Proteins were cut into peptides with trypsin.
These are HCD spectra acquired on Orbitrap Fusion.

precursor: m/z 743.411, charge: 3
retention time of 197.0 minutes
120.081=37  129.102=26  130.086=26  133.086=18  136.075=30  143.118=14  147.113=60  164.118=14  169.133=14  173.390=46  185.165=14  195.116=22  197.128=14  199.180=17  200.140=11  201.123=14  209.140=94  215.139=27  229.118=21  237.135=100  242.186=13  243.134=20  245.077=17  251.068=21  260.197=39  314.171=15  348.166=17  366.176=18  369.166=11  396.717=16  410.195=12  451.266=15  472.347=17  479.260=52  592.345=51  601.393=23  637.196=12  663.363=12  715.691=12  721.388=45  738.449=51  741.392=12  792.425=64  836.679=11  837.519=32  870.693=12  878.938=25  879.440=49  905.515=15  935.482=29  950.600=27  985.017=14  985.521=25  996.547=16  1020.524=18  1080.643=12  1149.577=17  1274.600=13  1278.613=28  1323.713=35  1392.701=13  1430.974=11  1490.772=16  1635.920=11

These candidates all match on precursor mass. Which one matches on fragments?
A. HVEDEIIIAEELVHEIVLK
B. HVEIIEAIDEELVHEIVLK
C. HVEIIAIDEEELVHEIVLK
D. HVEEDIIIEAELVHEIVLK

Option B.

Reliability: near certain
Peak annotations: y1-H2O = 129.102 | y1-NH3 = 130.086 | y1 = 147.113 | int VE-CO = 201.123 | a2 = 209.140 | int EI-CO = 215.139 | int VE = 229.118 | b2 = 237.135 | y2-H2O = 242.186 | int EI = 243.134 | int DE = 245.077 | y2 = 260.197 | int IEA = 314.171 | b3-H2O = 348.166 | b3 = 366.176 | b7²⁺ = 396.717 | a4 = 451.266 | y4 = 472.347 | b4 = 479.260 | b5 = 592.345 | y5 = 601.393 | b6 = 721.388 | y6 = 738.449 | b7 = 792.425 | y7 = 837.519 | b15²⁺ = 878.938 | b15²⁺+i = 879.440 | b8 = 905.515 | b16²⁺ = 935.482 | y8 = 950.600 | b17²⁺ = 985.017 | b17²⁺+i = 985.521 | y17²⁺ = 996.547 | b10 = 1149.577 | b11 = 1278.613 | y11 = 1323.713 | b13 = 1490.772